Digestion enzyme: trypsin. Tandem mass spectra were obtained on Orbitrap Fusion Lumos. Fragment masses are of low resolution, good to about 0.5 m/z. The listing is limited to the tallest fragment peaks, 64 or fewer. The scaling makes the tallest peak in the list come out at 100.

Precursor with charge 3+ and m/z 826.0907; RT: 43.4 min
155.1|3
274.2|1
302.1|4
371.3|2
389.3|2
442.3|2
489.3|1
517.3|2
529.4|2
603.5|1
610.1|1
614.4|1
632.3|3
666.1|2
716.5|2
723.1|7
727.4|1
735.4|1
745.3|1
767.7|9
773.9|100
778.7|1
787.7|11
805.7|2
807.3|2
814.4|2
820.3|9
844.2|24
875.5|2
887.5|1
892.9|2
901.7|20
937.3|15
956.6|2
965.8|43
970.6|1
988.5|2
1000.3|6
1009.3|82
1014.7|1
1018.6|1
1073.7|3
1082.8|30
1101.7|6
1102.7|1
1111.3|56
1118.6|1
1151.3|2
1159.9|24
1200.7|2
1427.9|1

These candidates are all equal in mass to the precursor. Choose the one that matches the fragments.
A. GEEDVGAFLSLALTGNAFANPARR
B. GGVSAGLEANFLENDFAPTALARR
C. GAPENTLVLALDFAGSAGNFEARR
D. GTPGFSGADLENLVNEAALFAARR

Selected: D, GTPGFSGADLENLVNEAALFAARR.

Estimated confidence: near certain, 99%
Explained peaks:
- 773.9: y22+++
- 1009.3: y19++
- 1111.3: y21++
- 965.8: y18++
- 1082.8: y20++
- 1159.9: y22++
- 844.2: y15++
- 901.7: y16++
- 937.3: y17++
- 787.7: y14++
- 767.7: y22-H2O+++
- 820.3: prec-H2O+++
- 723.1: y13++
- 1101.7: y10-NH3
- 1200.7: y11-NH3
- 1102.7: y10-NH3 iso1